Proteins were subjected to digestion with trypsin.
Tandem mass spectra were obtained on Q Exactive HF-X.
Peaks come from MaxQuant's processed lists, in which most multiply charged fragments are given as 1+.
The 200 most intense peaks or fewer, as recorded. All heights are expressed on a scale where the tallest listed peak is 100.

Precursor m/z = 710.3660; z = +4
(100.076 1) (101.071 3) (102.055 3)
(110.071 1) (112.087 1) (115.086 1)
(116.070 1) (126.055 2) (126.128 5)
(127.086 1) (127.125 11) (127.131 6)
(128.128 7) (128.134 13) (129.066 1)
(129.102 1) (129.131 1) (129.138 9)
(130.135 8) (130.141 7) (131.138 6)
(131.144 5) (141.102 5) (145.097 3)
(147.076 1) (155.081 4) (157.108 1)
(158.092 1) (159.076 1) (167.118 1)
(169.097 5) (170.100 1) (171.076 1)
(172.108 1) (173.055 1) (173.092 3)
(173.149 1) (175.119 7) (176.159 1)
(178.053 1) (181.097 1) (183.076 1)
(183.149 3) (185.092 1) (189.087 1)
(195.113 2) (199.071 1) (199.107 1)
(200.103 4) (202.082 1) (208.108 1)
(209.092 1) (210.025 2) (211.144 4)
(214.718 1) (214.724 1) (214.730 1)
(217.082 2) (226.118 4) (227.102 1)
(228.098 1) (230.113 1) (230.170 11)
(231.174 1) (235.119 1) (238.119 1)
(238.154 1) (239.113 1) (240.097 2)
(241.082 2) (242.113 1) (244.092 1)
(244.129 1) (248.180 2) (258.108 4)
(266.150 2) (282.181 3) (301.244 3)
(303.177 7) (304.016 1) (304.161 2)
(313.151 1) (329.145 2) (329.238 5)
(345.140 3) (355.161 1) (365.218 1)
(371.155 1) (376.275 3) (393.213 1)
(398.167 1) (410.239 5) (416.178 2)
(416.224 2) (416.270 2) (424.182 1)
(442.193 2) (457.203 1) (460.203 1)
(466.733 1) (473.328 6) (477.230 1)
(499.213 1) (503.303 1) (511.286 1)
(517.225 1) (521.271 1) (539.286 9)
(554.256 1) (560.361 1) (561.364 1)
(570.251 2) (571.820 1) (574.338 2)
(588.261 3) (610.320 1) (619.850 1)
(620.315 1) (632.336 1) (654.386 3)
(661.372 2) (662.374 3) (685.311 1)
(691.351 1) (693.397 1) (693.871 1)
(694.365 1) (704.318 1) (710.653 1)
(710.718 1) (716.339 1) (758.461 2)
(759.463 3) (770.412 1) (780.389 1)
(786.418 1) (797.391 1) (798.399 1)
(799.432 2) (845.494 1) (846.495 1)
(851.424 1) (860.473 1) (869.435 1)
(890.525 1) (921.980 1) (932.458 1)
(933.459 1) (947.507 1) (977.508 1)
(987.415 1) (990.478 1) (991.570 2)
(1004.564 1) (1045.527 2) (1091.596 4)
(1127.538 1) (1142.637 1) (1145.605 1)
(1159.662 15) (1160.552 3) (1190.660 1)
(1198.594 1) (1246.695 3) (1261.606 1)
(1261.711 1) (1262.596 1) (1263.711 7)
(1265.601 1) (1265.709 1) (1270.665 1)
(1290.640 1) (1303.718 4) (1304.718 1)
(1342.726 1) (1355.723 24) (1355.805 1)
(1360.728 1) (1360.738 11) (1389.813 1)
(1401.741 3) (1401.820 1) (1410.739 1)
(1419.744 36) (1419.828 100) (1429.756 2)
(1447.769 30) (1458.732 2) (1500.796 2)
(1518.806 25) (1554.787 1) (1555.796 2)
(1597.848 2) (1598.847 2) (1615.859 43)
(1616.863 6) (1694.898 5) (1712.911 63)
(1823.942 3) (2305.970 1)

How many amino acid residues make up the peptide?
A total of 26 residues.

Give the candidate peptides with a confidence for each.
ATASEQPLAQEPPASGGSPATTK[TMT6plex]EQR (99%)

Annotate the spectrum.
{"101.07": "Q immonium", "102.06": "E immonium", "112.09": "R-17 immonium", "126.13": "reporter", "127.13": "reporter", "127.13": "reporter", "128.13": "reporter", "128.13": "reporter", "129.13": "reporter", "129.14": "reporter", "130.14": "reporter", "130.14": "reporter", "131.14": "reporter", "131.14": "reporter", "141.10": "PA-28 internal", "145.10": "a2", "155.08": "b2-18", "157.11": "y1-18", "158.09": "y1-17", "159.08": "AS internal", "167.12": "PP-28 internal", "169.10": "PA internal", "170.10": "PA internal M+1", "172.11": "AQ-28 internal", "173.09": "b2", "175.12": "y1", "183.15": "PL-28 internal", "185.09": "SP internal", "189.09": "SE-28 internal", "195.11": "PP internal", "199.07": "SE-18 internal", "199.11": "EP-28 internal", "200.10": "AQ internal", "202.08": "SGG internal", "209.09": "EP-18 internal", "211.14": "PL internal", "217.08": "SE internal", "226.12": "b3-18", "227.10": "EP internal", "230.11": "EQ-28 internal", "230.17": "whole tag", "231.17": "whole tag M+1", "240.10": "EQ-18 internal", "242.11": "GSP internal", "244.13": "b3", "258.11": "EQ internal", "266.15": "PPA internal", "282.18": "PLA internal", "303.18": "y2", "313.15": "b4-18", "329.15": "AQE internal", "345.14": "SEQ internal", "355.16": "EQP internal", "410.24": "QPLA internal", "416.18": "ASEQ internal", "442.19": "b5-18", "457.20": "PASGGS internal", "460.20": "b5", "539.29": "y14^3", "560.36": "TTK[TMT6plex] internal", "570.25": "b6-18", "571.82": "y8-17^2", "588.26": "b6", "685.31": "b7", "780.39": "b8-18", "798.40": "b8", "799.43": "y14-18^2", "851.42": "b9-18", "869.44": "b9", "890.53": "y5", "991.57": "y6", "1142.64": "y8-17", "1159.66": "y8", "1246.70": "y9", "1303.72": "y10", "1304.72": "y10 M+1", "1342.73": "y11-18", "1360.74": "y11", "1429.76": "y12-18", "1447.77": "y12", "1500.80": "y13-18", "1518.81": "y13", "1597.85": "y14-18", "1598.85": "y14-18 M+1", "1615.86": "y14", "1616.86": "y14 M+1", "1694.90": "y15-18", "1712.91": "y15", "1823.94": "y16-18"}

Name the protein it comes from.
Ladinin-1 (LAD1, O00515), residues 284 to 309.

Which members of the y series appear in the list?
y1, y2, y5, y6, y8, y9, y10, y11, y12, y13, y14 and y15.

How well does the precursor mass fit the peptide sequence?
The mass error is -0.3 ppm, as the calculated m/z is 710.3662.